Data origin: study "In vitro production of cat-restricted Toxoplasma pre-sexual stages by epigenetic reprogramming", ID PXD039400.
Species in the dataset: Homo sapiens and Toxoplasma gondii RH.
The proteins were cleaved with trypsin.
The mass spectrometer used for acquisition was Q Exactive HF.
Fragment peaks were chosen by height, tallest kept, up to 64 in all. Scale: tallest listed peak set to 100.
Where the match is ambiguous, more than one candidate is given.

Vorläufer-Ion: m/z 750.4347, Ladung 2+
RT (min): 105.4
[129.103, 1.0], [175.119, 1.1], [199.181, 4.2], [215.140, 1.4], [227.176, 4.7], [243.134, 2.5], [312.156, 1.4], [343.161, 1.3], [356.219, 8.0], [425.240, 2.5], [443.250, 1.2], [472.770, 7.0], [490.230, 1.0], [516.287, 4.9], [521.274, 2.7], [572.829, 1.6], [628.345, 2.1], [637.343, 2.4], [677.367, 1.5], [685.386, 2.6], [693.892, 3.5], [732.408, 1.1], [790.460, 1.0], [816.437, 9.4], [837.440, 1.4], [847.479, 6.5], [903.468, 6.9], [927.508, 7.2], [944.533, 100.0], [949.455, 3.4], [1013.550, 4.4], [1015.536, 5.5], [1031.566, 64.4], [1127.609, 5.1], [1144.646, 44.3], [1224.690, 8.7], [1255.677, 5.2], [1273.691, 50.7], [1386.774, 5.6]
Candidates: {"ILELSPGLRPYGGK": 0.99}
Modifications: none
Chemical formula: C69H114N18O19
Observed mass: 1498.855 Da
Stretches of unproven order: L8-R9, P10-K14
Peak identities:
* 944.533 = y9
* 1031.566 = y10
* 1273.691 = y12
* 1144.646 = y11
* 356.219 = b3
* 927.508 = y9-NH3
* 472.770 = y9 2+
* 847.479 = y8
* 1386.774 = y13
* 1255.677 = y12-H2O
* 516.287 = y10 2+
* 227.176 = b2
* 1013.550 = y10-H2O
* 199.181 = a2
* 693.892 = y13 2+
* 521.274 = y5
* 243.134 = internal-LE
* 628.345 = y12-H2O 2+
* 572.829 = y11 2+
* 215.140 = internal-LE-CO
* 443.250 = internal-LELS
* 129.103 = y1-H2O
* 790.460 = y7